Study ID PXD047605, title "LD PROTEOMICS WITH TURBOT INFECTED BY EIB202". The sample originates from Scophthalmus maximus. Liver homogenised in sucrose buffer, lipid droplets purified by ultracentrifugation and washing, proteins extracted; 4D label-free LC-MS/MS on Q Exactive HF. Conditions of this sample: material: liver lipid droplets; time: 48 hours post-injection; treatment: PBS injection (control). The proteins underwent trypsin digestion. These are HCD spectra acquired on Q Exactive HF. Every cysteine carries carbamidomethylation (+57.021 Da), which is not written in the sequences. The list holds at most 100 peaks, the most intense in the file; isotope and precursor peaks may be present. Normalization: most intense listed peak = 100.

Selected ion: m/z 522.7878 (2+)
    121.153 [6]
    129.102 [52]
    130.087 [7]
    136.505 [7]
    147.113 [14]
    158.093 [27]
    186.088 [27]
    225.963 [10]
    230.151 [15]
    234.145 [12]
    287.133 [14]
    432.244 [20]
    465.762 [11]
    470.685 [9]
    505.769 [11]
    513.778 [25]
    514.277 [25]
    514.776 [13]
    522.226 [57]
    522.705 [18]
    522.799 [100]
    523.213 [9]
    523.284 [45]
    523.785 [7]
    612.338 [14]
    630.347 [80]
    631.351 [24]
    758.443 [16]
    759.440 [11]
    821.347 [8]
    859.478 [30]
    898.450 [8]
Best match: NATKPTPTSK [confident, 99%]
PTMs: none; Precursor mass error: -0.1 ppm; Matched intensity: 61%; Bond coverage: 7 of 9; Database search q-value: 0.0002; Precursor neutral mass: 1043.561 Da; Residues the ladder does not order: P5-T6, P7-T8
Peak assignments: 129.102 y1-H2O | 130.087 y1-NH3 | 147.113 y1 | 158.093 a2 | 186.088 b2 | 230.151 internal TK | 234.145 y2 | 287.133 b3 | 432.244 y4 | 465.762 y9 2+ | 513.778 precursor-H2O 2+ | 514.277 precursor-H2O 2+ isotope | 514.776 precursor-H2O 2+ 2nd isotope | 612.338 y6-H2O | 630.347 y6 | 631.351 y6 isotope | 758.443 y7 | 759.440 y7 isotope | 859.478 y8 | 898.450 b9